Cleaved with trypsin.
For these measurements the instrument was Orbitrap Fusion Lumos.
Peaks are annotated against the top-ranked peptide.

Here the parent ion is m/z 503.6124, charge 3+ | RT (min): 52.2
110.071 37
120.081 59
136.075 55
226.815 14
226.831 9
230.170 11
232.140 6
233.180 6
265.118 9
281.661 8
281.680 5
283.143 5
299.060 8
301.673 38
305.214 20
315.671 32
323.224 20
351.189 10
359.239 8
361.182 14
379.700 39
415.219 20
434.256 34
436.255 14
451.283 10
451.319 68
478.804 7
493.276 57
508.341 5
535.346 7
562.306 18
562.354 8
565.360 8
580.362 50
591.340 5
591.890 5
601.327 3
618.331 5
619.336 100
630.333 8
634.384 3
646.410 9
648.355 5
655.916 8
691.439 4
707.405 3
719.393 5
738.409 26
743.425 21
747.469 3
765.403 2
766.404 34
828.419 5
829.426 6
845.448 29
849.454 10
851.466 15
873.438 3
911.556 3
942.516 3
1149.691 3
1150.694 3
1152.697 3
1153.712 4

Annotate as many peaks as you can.
y1 at 451.319, y2 at 580.362, y3 at 743.425, b1 at 434.256, b3 at 619.336, b4 at 766.404, y2-18 at 562.354, y2-18^2+ at 281.680, b3-18 at 601.327, a3 at 591.340, a4 at 738.409, imm. F at 120.081, imm. Y at 136.075, tag ion at 305.214

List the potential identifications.
(+304.21)-EQGFYEK(+304.21) (confidence 99%)